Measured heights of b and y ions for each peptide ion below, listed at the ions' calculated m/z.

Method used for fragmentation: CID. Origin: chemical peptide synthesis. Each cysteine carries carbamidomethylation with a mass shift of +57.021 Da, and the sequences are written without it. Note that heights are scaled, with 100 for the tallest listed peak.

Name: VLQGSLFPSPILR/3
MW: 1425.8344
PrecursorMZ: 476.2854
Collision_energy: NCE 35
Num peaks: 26
175.119 3 y1
201.147 1 y3 2+
213.160 13 b2
249.674 8 y4 2+
288.203 2 y2
293.190 1 y5 2+
341.716 100 y6 2+
398.240 2 b4
401.287 2 y3
415.250 11 y7 2+
471.792 1 y8 2+
485.272 1 b5
498.340 21 y4
515.308 1 y9 2+
543.819 28 y10 2+
585.372 6 y5
598.356 56 b6
607.848 31 y11 2+
664.390 8 y12 2+
682.425 37 y6
745.424 40 b7
829.493 1 y7
842.477 1 b8
929.509 2 b9
942.577 1 y8
1026.562 1 b10

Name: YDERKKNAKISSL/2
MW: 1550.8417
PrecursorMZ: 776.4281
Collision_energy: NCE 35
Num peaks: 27
279.098 1 b2
306.166 1 y3
410.719 1 b6 2+
419.250 3 y4
430.764 1 y8 2+
503.259 1 b8 2+
547.345 3 y5
564.241 3 b4
567.307 11 b9 2+
572.862 9 y10 2+
618.382 3 y6
623.849 38 b10 2+
637.383 100 y11 2+
667.365 19 b11 2+
692.336 3 b5
694.896 1 y12 2+
710.881 9 b12 2+
732.425 4 y7
820.431 6 b6
860.520 2 y8
934.474 2 b7
988.615 2 y9
1005.511 3 b8
1133.606 5 b9
1144.716 1 y10
1246.690 1 b10
1388.786 1 y12

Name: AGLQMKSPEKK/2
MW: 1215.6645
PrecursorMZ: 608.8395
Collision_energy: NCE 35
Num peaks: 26
242.150 17 b3
275.208 28 y2
294.671 1 y5 2+
315.176 1 b6 2+
370.208 10 b4
404.250 2 y3
407.218 2 b8 2+
424.239 2 y7 2+
471.739 4 b9 2+
488.268 16 y8 2+
501.249 57 b5
501.303 57 y4
535.787 15 b10 2+
544.810 61 y9 2+
573.321 24 y10 2+
588.335 53 y5
629.344 15 b6
716.376 68 b7
716.430 68 y6
813.429 4 b8
847.471 34 y7
942.471 100 b9
975.529 24 y8
1070.566 47 b10
1088.613 12 y9
1145.635 1 y10

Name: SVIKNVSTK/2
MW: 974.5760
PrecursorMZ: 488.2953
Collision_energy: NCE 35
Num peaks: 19
147.113 4 y1
187.108 18 b2
248.160 6 y2
274.656 1 y5 2+
300.192 5 b3
321.203 1 b6 2+
335.193 10 y3
338.703 5 y6 2+
395.245 100 y7 2+
428.287 3 b4
434.261 6 y4
444.779 8 y8 2+
542.330 5 b5
548.304 46 y5
641.398 6 b6
676.399 53 y6
728.430 4 b7
789.483 58 y7
829.478 9 b8

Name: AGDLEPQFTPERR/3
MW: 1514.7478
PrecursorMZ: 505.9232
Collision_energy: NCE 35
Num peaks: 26
166.114 1 y2 2+
175.119 1 y1
244.093 12 b3
279.161 1 y4 2+
331.220 2 y2
357.177 6 b4
403.219 1 y6 2+
460.263 1 y3
467.249 2 y7 2+
486.219 19 b5
515.775 100 y8 2+
557.315 1 y4
580.296 68 y9 2+
583.272 1 b6
636.838 30 y10 2+
658.363 1 y5
671.325 1 b12 2+
694.352 72 y11 2+
711.331 1 b7
722.863 21 y12 2+
805.432 1 y6
858.399 1 b8
933.490 1 y7
959.447 1 b9
1030.543 1 y8
1185.542 1 b11

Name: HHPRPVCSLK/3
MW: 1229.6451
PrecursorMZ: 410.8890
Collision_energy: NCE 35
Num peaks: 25
138.066 1 b2 2+
147.113 6 y1
174.118 1 y3 2+
254.133 5 y4 2+
260.197 2 y2
264.643 9 b4 2+
275.125 29 b2
303.668 3 y5 2+
313.169 2 b5 2+
347.229 4 y3
362.704 16 b6 2+
430.245 10 y7 2+
442.719 19 b7 2+
478.771 100 y8 2+
486.235 16 b8 2+
507.260 13 y4
528.279 16 b4
542.777 30 b9 2+
547.300 78 y9 2+
606.328 1 y5
625.332 1 b5
703.381 3 y6
724.400 1 b6
859.482 1 y7
971.463 1 b8

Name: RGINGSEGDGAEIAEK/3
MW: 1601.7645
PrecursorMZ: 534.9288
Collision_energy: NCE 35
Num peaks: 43
214.130 1 b2
221.132 1 b4 2+
276.155 30 y2
293.159 8 b6 2+
295.163 1 y5 2+
327.214 5 b3
330.682 4 y6 2+
347.193 37 y3
357.680 12 b7 2+
359.193 8 y7 2+
386.191 14 b8 2+
416.706 19 y8 2+
441.257 13 b4
443.704 44 b9 2+
445.217 57 y9 2+
460.277 26 y4
472.215 46 b10 2+
498.278 34 b5
507.734 56 b11 2+
509.738 17 y10 2+
553.254 4 y11 2+
572.255 49 b12 2+
585.310 18 b6
589.319 42 y5
628.797 57 b13 2+
638.786 4 y13 2+
660.356 24 y6
664.315 100 b14 2+
695.328 15 y14 2+
714.353 38 b7
717.378 34 y7
723.839 3 y15 2+
728.837 65 b15 2+
771.374 12 b8
832.405 18 y8
886.401 6 b9
889.426 26 y9
943.423 2 b10
1014.460 1 b11
1018.469 3 y10
1105.501 1 y11
1143.503 2 b12
1256.587 1 b13

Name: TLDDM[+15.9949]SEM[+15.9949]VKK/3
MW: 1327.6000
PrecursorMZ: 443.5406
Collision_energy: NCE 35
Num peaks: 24
147.113 1 y1
215.139 6 b2
261.159 1 y4 2+
275.208 1 y2
325.681 1 y5 2+
330.166 1 b3
369.197 1 y6 2+
374.276 1 y3
442.714 1 y7 2+
445.193 1 b4
500.228 2 y8 2+
521.312 1 y4
557.741 100 y9 2+
591.755 1 b10 2+
592.228 1 b5
614.283 10 y10 2+
650.354 1 y5
679.260 1 b6
737.386 1 y6
808.303 1 b7
884.422 1 y7
955.338 1 b8
999.449 1 y8
1054.407 1 b9

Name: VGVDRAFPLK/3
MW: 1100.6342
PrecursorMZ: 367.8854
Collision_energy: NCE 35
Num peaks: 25
147.113 1 y1
157.097 2 b2
179.128 1 y3 2+
252.663 1 y4 2+
256.166 1 b3
260.197 1 y2
264.150 1 b5 2+
288.181 1 y5 2+
299.669 1 b6 2+
357.250 2 y3
371.193 1 b4
373.203 1 b7 2+
421.730 1 b8 2+
423.745 4 y7 2+
473.279 19 y8 2+
478.272 1 b9 2+
501.790 100 y9 2+
504.318 1 y4
527.294 1 b5
575.355 1 y5
598.331 1 b6
731.456 1 y6
745.399 1 b7
842.452 1 b8
846.483 1 y7

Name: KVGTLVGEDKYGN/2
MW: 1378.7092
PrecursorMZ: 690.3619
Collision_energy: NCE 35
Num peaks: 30
228.171 4 b2
285.192 3 b3
328.211 1 b7 2+
353.146 19 y3
363.159 2 y6 2+
386.240 20 b4
441.204 1 y8 2+
450.245 3 b9 2+
481.241 36 y4
499.324 22 b5
514.293 4 b10 2+
548.269 1 y10 2+
595.824 51 b11 2+
596.267 53 y5
598.392 71 b6
624.335 31 b12 2+
626.314 11 y12 2+
655.414 14 b7
725.310 8 y6
782.332 100 y7
784.456 35 b8
881.400 58 y8
899.483 44 b9
994.484 20 y9
1027.578 44 b10
1095.532 6 y10
1152.553 44 y11
1190.642 4 b11
1247.663 3 b12
1251.622 22 y12

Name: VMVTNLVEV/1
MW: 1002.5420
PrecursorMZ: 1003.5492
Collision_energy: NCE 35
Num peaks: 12
330.185 1 b3
346.197 1 y3
431.232 2 b4
459.281 1 y4
545.275 4 b5
573.324 3 y5
658.359 59 b6
674.372 6 y6
757.428 100 b7
773.440 5 y7
886.470 84 b8
904.481 1 y8

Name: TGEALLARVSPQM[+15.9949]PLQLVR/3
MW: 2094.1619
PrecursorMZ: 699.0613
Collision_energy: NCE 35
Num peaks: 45
258.169 2 y4 2+
274.187 2 y2
288.119 3 b3
359.156 6 b4
363.237 3 y6 2+
387.271 2 y3
406.735 3 b8 2+
436.755 4 y7 2+
456.269 4 b9 2+
472.240 13 b5
499.785 13 b10 2+
500.784 4 y8 2+
515.330 3 y4
548.311 2 b11 2+
549.310 100 y9 2+
585.324 16 b6
592.826 26 y10 2+
612.341 9 b12 2+
628.414 8 y5
642.361 13 y11 2+
656.361 10 b7
720.411 23 y12 2+
725.467 28 y6
734.385 1 b14 2+
755.930 70 y13 2+
790.927 2 b15 2+
812.472 92 y14 2+
854.956 2 b16 2+
869.014 41 y15 2+
872.502 9 y7
904.532 26 y16 2+
911.498 15 b17 2+
911.531 15 b9
961.032 6 b18 2+
969.054 4 y17 2+
997.564 2 y18 2+
998.563 46 b10
1000.561 7 y8
1095.616 1 b11
1097.614 17 y9
1184.646 2 y10
1223.674 2 b12
1283.714 1 y11
1370.710 1 b13
1510.852 1 y13

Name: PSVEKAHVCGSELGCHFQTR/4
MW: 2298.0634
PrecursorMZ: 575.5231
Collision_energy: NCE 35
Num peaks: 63
175.119 1 y1
185.092 6 b2
202.616 1 y3 2+
230.122 1 y5 3+
250.470 1 b7 3+
271.153 1 b5 2+
276.150 5 y4 2+
276.167 5 y2
283.466 1 y6 3+
283.492 1 b8 3+
284.160 3 b3
302.473 1 y7 3+
340.168 2 y8 3+
344.680 11 y5 2+
375.201 4 b7 2+
383.182 1 y9 3+
404.225 11 y3
412.193 2 y10 3+
413.203 7 b4
424.695 21 y6 2+
424.735 21 b8 2+
431.200 2 y11 3+
453.206 10 y7 2+
465.563 1 b13 3+
484.543 6 y12 3+
484.570 6 b14 3+
504.750 8 b9 2+
509.748 27 y8 2+
533.261 7 b10 2+
541.298 7 b5
551.294 44 y4
583.600 6 b16 3+
586.931 7 y15 3+
612.335 5 b6
632.622 11 b17 3+
641.298 25 b12 2+
646.296 22 y11 2+
672.644 31 y17 3+
675.309 6 b18 3+
688.353 10 y5
697.840 6 b13 2+
705.667 97 y18 3+
708.991 5 b19 3+
726.311 43 y12 2+
726.351 43 b14 2+
734.677 100 y19 3+
749.394 11 b7
775.846 19 y13 2+
806.366 14 b15 2+
844.375 11 y14 2+
848.383 5 y6
848.462 5 b8
874.896 2 b16 2+
879.894 9 y15 2+
905.405 7 y7
948.430 1 b17 2+
1012.459 1 b18 2+
1018.489 2 y8
1065.515 1 b10
1147.531 1 y9
1234.563 1 y10
1291.585 1 y11
1394.673 1 b13

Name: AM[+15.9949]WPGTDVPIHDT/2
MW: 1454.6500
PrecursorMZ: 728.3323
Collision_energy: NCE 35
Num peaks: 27
219.080 3 b2
235.092 1 y2
341.182 10 y6 2+
372.151 4 y3
405.159 19 b3
449.219 1 y8 2+
485.235 3 y4
502.212 5 b4
526.256 5 y10 2+
559.233 3 b5
582.288 38 y5
611.290 12 b11 2+
619.296 48 y11 2+
660.281 32 b6
668.803 100 b12 2+
681.357 12 y6
775.308 6 b7
796.384 5 y7
874.376 28 b8
897.431 2 y8
954.453 5 y9
971.429 3 b9
1051.505 56 y10
1084.513 3 b10
1221.572 1 b11
1237.585 20 y11
1336.599 2 b12